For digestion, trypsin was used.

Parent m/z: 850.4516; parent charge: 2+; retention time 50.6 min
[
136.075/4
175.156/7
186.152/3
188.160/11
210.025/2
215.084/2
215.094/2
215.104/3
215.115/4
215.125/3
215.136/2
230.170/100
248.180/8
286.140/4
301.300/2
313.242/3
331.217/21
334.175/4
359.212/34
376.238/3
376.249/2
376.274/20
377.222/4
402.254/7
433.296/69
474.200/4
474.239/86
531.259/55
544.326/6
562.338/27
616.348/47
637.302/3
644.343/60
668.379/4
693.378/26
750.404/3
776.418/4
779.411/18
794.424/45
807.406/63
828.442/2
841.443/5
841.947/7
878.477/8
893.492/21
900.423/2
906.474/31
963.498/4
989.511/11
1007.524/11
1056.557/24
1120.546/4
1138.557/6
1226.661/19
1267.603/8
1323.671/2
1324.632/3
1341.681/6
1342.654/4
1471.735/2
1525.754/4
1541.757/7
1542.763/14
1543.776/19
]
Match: [+229.1629]-EDGIYVTMEGK[+229.1629]
Match confidence: confident, 99%
Molecular formula: C69[13C]8H124N14[15N]2O24S
Precursor mass error: -1.0 ppm
Backbone bonds with an ion: 10 of 10
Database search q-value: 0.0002
Measured neutral mass: 1698.889 Da
Order not shown by the fragments: none
Fragment ions:
[
136.075/4 imm Y
175.156/7 ?
186.152/3 ?
188.160/11 ?
210.025/2 ?
215.084/2 ?
215.094/2 ?
215.104/3 ?
215.115/4 ?
215.125/3 ?
215.136/2 ?
230.170/100 tag ion
248.180/8 ?
286.140/4 internal-DGI
301.300/2 ?
313.242/3 ?
331.217/21 a1
334.175/4 internal-GIY
359.212/34 b1
376.238/3 ?
376.249/2 ?
376.274/20 y1
377.222/4 ?
402.254/7 ?
433.296/69 y2
474.200/4 ?
474.239/86 b2
531.259/55 b3
544.326/6 y3-H2O
562.338/27 y3
616.348/47 a4
637.302/3 ?
644.343/60 b4
668.379/4 ?
693.378/26 y4
750.404/3 ?
776.418/4 y5-H2O
779.411/18 a5
794.424/45 y5
807.406/63 b5
828.442/2 ?
841.443/5 precursor-H2O^2+
841.947/7 precursor-H2O^2+ 13C
878.477/8 a6
893.492/21 y6
900.423/2 ?
906.474/31 b6
963.498/4 ?
989.511/11 b7-H2O
1007.524/11 b7
1056.557/24 y7
1120.546/4 b8-H2O
1138.557/6 b8
1226.661/19 y9
1267.603/8 b9
1323.671/2 y10-H2O
1324.632/3 b10
1341.681/6 y10
1342.654/4 ?
1471.735/2 ?
1525.754/4 ?
1541.757/7 ?
1542.763/14 ?
1543.776/19 ?
]